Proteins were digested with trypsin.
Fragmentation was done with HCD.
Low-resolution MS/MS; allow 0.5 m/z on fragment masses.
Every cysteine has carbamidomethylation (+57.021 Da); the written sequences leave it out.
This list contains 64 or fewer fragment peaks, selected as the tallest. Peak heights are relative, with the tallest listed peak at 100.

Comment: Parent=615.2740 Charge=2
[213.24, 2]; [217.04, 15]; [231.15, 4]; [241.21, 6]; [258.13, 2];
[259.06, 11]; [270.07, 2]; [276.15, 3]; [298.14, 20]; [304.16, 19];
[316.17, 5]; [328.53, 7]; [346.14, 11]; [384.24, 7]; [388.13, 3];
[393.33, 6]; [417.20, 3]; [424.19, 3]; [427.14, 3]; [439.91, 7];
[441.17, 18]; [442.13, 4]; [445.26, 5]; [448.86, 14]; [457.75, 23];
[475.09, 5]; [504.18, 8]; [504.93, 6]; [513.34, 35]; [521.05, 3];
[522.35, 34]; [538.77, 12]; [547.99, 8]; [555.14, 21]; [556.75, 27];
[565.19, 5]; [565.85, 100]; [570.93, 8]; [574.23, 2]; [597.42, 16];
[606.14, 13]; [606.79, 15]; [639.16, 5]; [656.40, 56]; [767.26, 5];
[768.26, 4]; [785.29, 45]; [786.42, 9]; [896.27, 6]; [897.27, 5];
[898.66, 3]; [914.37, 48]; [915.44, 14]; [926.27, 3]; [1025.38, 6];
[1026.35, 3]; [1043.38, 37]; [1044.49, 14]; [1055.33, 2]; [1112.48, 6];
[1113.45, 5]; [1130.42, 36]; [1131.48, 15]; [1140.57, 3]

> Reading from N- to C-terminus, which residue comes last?
Arginine, i.e. R.

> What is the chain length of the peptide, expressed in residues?
Peptide length = 10 residues.

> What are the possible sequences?
VSEEETNHER
Estimated confidence: high, 99%

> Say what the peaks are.
b3-H2O (298.14), y2 (304.16), b3 (316.17), y6 2+ (393.33), a4 (417.20), y3-NH3 (424.19), b4-H2O (427.14), y3 (441.17), y3 13C (442.13), b4 (445.26), y7-H2O 2+ (448.86), y7 2+ (457.75), y8-H2O 2+ (513.34), y8 2+ (522.35), y4 (555.14), y9-H2O 2+ (556.75), y9 2+ (565.85), b5 (574.23), p-H2O 2+ (606.14), y5-NH3 (639.16), y5 (656.40), y6-H2O (767.26), y6 (785.29), y6 13C (786.42), y7-H2O (896.27), y7 (914.37), y7 13C (915.44), b8 (926.27), y8-H2O (1025.38), y8 (1043.38), y8 13C (1044.49), b9 (1055.33), y9-H2O (1112.48), y9 (1130.42), y9 13C (1131.48)

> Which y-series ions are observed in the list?
y2, y3, y4, y5, y6, y7, y8 and y9.